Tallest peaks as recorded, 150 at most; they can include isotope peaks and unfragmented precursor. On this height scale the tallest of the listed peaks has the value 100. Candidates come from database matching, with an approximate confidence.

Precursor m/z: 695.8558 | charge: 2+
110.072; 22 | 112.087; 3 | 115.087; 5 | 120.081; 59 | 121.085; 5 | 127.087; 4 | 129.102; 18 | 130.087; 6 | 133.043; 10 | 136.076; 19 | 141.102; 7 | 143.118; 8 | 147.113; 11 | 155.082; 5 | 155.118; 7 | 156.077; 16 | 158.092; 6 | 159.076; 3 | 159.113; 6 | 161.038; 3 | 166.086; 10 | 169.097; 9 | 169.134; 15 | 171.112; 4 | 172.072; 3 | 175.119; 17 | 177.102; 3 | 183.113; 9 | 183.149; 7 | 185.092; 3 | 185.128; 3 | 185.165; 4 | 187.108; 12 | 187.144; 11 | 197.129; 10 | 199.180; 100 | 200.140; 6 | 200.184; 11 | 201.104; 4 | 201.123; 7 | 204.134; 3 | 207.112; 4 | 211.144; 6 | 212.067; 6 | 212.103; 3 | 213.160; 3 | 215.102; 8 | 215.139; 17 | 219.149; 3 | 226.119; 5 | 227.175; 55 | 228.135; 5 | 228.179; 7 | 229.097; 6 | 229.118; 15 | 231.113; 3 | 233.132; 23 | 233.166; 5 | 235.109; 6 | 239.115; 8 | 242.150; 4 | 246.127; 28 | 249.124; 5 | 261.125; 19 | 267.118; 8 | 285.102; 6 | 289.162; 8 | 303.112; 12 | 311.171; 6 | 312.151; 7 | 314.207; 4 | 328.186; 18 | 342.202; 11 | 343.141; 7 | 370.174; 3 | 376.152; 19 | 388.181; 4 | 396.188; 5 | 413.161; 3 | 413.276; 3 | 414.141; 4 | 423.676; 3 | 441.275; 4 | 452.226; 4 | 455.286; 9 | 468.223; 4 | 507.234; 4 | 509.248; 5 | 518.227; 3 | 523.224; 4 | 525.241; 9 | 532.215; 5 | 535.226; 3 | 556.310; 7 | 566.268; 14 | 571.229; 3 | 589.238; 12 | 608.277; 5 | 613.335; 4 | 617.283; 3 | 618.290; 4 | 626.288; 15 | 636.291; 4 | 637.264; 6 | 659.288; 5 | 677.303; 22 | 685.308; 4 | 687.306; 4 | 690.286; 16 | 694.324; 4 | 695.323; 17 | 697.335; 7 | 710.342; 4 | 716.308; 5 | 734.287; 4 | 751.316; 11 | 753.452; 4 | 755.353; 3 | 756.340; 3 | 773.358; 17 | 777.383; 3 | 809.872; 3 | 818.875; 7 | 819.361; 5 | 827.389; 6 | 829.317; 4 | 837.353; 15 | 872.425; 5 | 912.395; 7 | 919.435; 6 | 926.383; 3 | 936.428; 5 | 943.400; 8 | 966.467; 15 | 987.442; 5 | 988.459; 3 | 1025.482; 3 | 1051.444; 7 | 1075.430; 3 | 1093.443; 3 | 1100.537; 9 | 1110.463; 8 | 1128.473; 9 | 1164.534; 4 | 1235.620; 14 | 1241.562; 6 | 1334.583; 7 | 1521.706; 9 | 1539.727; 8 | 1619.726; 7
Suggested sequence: LILDVFTGTQM[Oxidation]H
Assignment confidence: very strong
Modified residues: oxidation on M11 | Calculated mass: 1389.6962 Da | Error: +0.6 ppm | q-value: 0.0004
Identified fragments: 156.077 y1, 303.112 y2, 532.215 y4, 589.238 y5, 690.286 y6, 837.353 y7, 936.428 y8, 1051.444 y9, 1164.534 y10, 227.175 b2, 455.286 b4, 1235.620 b11, 239.115 y2-CH4SO, 285.102 y2-H2O, 413.161 y3-H2O, 414.141 y3-NH3, 525.241 y5-CH4SO, 571.229 y5-H2O, 626.288 y6-CH4SO, 773.358 y7-CH4SO, 872.425 y8-CH4SO, 1100.537 y10-CH4SO, 199.180 a2, 328.186 internal LDV, 342.202 internal ILD, 388.181 internal TGTQ, 110.072 imm H, 120.081 imm F, 121.085 imm F iso1, 200.184 a2 iso1, 228.179 b2 iso1

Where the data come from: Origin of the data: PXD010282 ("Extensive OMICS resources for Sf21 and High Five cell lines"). Organisms in this study: Spodoptera frugiperda and Trichoplusia ni. Recorded for this sample: strain: Sf21; material: cells; extract: tryptic peptides, high pH reversed-phase prefractionated; method: MaxQuant Andromeda peak list, HCD FTMS. The digestion used trypsin. Multiply charged fragments may be listed at their singly charged m/z, since the data were charge-deconvoluted.